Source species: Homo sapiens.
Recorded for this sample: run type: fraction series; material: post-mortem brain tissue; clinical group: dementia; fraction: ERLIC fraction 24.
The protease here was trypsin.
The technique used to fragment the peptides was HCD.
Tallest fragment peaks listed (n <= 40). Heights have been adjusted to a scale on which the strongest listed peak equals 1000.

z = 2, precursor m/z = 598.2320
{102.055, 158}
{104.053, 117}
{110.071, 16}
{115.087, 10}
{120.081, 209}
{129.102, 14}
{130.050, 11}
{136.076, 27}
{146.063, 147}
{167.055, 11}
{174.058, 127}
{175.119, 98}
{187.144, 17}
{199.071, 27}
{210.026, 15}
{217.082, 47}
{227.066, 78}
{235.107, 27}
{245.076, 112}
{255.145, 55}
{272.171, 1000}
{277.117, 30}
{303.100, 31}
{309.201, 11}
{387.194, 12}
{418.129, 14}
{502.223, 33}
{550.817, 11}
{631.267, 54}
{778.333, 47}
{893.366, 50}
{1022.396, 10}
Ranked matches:
1) [Acetyl]-MEDFEDDPR [near certain, 99%]
Formula: C49H70N12O21S | Calculated mass: 1194.4499 Da | Precursor mass error: -0.4 ppm | Cleavages seen: 8 of 8 | From protein: WD repeat-containing protein 13 (WDR13, Q9H1Z4) | Position in protein: 93-101
Peaks accounted for:
y1	175.119
y2	272.171
y3	387.194
y4	502.223
y5	631.267
y6	778.333
y7	893.366
y8	1022.396
b1	174.058
b2	303.100
b3	418.129
y2-NH3	255.145
a1	146.063
internal ED-CO	217.082
internal ED-H2O	227.066
internal ED	245.076
internal FE	277.117
E immonium	102.055
M immonium	104.053
F immonium	120.081